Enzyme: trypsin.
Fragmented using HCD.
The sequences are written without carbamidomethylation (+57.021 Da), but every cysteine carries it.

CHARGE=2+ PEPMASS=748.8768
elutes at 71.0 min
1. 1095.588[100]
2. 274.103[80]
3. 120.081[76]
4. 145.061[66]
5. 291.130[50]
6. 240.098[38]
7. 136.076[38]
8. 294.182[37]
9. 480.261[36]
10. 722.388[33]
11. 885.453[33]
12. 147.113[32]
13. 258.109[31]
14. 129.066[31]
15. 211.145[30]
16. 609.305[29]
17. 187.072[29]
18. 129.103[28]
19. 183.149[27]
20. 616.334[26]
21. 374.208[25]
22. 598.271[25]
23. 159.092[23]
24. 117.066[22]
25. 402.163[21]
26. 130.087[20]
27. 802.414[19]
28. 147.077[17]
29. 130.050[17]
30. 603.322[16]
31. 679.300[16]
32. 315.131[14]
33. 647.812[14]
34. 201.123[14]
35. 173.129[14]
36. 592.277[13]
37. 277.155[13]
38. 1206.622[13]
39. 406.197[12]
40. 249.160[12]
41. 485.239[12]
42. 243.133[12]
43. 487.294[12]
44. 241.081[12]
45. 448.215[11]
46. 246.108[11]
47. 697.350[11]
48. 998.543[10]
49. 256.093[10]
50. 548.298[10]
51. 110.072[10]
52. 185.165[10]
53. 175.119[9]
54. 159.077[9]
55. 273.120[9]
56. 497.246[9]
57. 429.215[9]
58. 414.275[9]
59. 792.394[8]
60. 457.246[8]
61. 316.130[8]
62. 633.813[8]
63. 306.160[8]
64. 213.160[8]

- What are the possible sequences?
  SGEQPLYLEWFK, 0.99

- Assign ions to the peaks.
  117.066 = a(2)+; 120.081 = Imm-F; 129.103 = y(1)-H2O+; 130.087 = y(1)-NH3+; 136.076 = Imm-Y; 145.061 = b(2)+; 147.113 = y(1)+; 159.077 = internal GE-CO; 159.092 = Imm-W; 183.149 = internal PL-CO; 187.072 = internal GE; 211.145 = internal PL; 240.098 = internal EQ-H2O; 243.133 = internal LE; 246.108 = a(3)+; 256.093 = b(3)-H2O+; 258.109 = internal EQ; 274.103 = b(3)+; 277.155 = y(2)-NH3+; 294.182 = y(2)+; 315.131 = internal GEQ; 316.130 = internal EW; 374.208 = internal PLY; 402.163 = b(4)+; 406.197 = internal YLE; 429.215 = internal LEW; 480.261 = y(3)+; 487.294 = internal PLYL; 548.298 = y(8)++; 592.277 = y(4)-NH3+; 603.322 = y(9)-H2O++; 609.305 = y(4)+; 616.334 = internal PLYLE; 722.388 = y(5)+; 802.414 = internal PLYLEW; 885.453 = y(6)+; 998.543 = y(7)+; 1095.588 = y(8)+; 1206.622 = y(9)-NH3+

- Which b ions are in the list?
  b2, b3 and b4.

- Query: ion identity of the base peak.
  That peak, m/z 1095.588, is y(8)+: the last 8 residues (PLYLEWFK), charge 1+.

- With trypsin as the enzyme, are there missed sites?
  No.

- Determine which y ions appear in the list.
  y1, y2, y3, y4, y5, y6, y7 and y8.